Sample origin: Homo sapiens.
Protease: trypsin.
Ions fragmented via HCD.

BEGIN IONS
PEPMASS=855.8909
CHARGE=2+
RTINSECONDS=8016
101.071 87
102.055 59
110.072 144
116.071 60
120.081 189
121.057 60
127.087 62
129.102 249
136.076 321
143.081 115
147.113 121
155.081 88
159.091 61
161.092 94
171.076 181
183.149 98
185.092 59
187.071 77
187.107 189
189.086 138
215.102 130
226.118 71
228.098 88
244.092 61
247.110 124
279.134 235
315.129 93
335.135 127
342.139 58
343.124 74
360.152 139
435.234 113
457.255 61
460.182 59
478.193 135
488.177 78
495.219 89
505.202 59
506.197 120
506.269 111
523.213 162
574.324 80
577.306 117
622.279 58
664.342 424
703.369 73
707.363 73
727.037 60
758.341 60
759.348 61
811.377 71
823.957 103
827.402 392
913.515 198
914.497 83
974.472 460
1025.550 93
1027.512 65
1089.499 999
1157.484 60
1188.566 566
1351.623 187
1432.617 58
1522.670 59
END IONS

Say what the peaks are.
{"279.134": "y2+ +PY", "435.234": "y3+ +R", "506.269": "y4+ +A", "577.306": "y5+ +A", "664.342": "y6+ +S", "827.402": "y7+ +Y", "974.472": "y8+ +F", "1089.499": "y9+ +D", "1188.566": "y10+ +V", "1351.623": "y11+ +Y", "1522.670": "y13+ +GN", "189.086": "b2+ +ST", "360.152": "b4+ +GN", "523.213": "b5+ +Y", "622.279": "b6+ +V", "171.076": "b2-H2O+", "228.098": "b3-H2O+", "342.139": "b4-H2O+", "343.124": "b4-NH3+", "505.202": "b5-H2O+", "161.092": "a2+", "495.219": "a5+", "143.081": "int(AA)", "187.107": "int(VD-CO)", "215.102": "int(VD)", "335.135": "int(GNY)", "120.081": "imm. F", "136.076": "imm. Y"}

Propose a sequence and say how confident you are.
STGNYVDFYSAARPY [99%]

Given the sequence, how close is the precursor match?
m/z calculated: 855.8916. Resulting error: -0.8 ppm.